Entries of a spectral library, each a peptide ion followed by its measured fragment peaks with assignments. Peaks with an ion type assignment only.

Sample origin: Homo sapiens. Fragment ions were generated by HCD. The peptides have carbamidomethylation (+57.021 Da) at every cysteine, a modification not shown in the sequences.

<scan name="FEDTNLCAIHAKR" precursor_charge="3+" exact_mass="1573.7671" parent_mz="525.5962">
<masses>120.080 133.043 175.119 189.087 199.071 200.138 216.097 217.081 227.066 232.075 245.076 249.123 256.158 277.117 303.212 313.114 329.182 331.124 345.159 374.250 392.143 428.233 444.208 484.775 494.284 511.308 541.796 592.321 624.392 649.831 678.405 695.429 714.350 838.432 855.459 968.543 1065.561 1082.587</masses>
<heights>100 6 39 9 10 11 12 14 5 6 5 77 7 22 10 14 4 14 4 26 6 16 9 12 5 50 11 10 24 9 5 44 6 9 74 19 5 10</heights>
<label>"imm. F" "imm. C(cam)" "y1" "DT-CO internal" "DT-H2O internal" "AK internal" "TN internal" "DT internal" "ED-H2O internal" "CA internal" "ED internal" "a2" "y4 2+" "b2" "y2" "DTN-H2O internal" "TNL internal" "DTN internal" "LCA internal" "y3" "b3" "y7 2+" "DTNL internal" "y8 2+" "y4-NH3" "y4" "y9 2+" "y10 2+" "y5" "y11 2+" "y6-NH3" "y6" "y12 2+" "y7-NH3" "y7" "y8" "y9-NH3" "y9"</label>
</scan>
How sure: 0.99

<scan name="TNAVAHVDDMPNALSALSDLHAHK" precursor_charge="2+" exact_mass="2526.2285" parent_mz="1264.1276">
<masses>110.071 181.109 209.103 209.139 216.098 237.136 266.162 284.172 287.135 308.172 355.210 386.203 457.243 467.190 492.268 566.306 576.288 594.300 605.352 665.374 668.807 693.370 720.378 807.413 920.491 923.426 991.529 1036.004 1054.465 1078.561 1121.054 1255.110 1473.777 1604.831</masses>
<heights>100 13 51 10 26 13 23 28 56 19 23 20 25 31 36 40 17 93 56 24 18 40 12 32 17 70 16 10 31 23 11 10 55 18</heights>
<label>"imm. H" "AH-CO internal" "AH internal" "HV-CO internal" "b2" "HV internal" "y2-H2O" "y2" "b3" "VAH internal" "y3" "b4" "b5" "HVDD internal" "y4" "a6" "b6-H2O" "b6" "y5" "a7" "b13 2+" "b7" "y6" "y7" "y8" "b9" "y9" "y19 2+" "b10" "y10" "y21 2+" "precursor-H2O 2+" "y14" "y15"</label>
</scan>
How sure: 0.99